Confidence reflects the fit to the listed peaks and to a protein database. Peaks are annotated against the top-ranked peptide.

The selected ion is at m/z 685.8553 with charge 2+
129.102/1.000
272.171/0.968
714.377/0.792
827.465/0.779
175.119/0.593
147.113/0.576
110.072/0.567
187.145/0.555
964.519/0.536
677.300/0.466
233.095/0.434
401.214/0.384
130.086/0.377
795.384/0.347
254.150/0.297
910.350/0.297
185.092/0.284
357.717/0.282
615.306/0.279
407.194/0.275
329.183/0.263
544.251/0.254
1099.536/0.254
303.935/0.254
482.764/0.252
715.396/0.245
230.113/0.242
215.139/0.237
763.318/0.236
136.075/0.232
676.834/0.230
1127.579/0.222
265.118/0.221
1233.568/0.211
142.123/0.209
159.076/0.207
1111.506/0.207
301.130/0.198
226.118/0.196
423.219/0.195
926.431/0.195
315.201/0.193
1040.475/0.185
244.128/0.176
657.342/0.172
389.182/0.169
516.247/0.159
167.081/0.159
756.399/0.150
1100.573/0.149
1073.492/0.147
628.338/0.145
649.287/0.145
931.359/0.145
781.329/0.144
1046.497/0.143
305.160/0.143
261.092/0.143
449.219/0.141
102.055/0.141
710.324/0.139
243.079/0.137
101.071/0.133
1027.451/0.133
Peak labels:
ion	m/z
y1+	175.119
y2+	272.171
y3+	401.214
y4+	516.247
y5+	615.306
y6+	714.377
y7+	827.465
y8+	964.519
y8++	482.764
y9+	1127.579
y10++	628.338
b2+	244.128
b3+	407.194
b4+	544.251
b5+	657.342
b6+	756.399
b9+	1099.536
b2-H2O+	226.118
b3-H2O+	389.182
YH internal	301.130
Imm-E	102.055
Imm-H	110.072
Imm-Y	136.075
Sequence: DKYHLVVDEPR
How sure: very high, 99%
Alternative assignments: none
PTMs: none
Elemental formula: C61H95N17O19
Precursor mass error: -2.2 ppm
Bond coverage: 10 of 10
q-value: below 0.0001
Order taken from the database: none
Apparently also in the isolation window: EMANMKEDFEK (2+), giving y1+ 147.113, b2+ 261.092, y6+ 795.384, y7+ 926.431, y8+ 1040.475, y9+ 1111.506

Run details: Biological source: Mus musculus. enzyme=trypsin. The fragmentation method was HCD, and the measurements were made on Q Exactive HF.